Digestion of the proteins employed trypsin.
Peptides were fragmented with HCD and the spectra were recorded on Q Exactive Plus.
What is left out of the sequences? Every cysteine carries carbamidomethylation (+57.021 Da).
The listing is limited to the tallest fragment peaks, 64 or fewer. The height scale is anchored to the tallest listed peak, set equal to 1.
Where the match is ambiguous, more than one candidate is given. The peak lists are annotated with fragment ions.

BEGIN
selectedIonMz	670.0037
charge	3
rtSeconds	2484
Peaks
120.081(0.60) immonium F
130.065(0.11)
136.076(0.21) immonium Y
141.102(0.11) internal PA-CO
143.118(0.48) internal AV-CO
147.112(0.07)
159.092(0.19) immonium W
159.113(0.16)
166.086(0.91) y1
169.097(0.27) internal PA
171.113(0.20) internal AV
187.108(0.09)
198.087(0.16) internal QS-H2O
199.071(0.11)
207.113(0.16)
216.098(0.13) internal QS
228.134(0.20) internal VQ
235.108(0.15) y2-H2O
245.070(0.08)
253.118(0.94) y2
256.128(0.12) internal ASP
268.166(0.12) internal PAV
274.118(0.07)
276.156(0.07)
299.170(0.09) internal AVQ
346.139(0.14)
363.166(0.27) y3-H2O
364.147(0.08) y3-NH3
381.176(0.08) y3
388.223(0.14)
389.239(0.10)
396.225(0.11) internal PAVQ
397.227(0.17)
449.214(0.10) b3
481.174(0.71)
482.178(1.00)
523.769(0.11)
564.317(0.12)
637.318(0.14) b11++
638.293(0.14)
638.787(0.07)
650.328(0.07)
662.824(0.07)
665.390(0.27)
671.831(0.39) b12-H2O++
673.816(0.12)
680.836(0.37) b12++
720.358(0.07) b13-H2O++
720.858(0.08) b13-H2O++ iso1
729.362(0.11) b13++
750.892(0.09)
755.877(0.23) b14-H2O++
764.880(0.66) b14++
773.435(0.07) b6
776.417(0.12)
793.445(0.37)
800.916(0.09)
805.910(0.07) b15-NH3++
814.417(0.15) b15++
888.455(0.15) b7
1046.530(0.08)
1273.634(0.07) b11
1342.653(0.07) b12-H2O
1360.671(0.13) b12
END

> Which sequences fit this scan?
EYRKPVDWGAASPAVQSF
How sure: near certain, 99%

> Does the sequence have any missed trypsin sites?
Missed after R3; count 1.

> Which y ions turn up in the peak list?
y1, y2 and y3.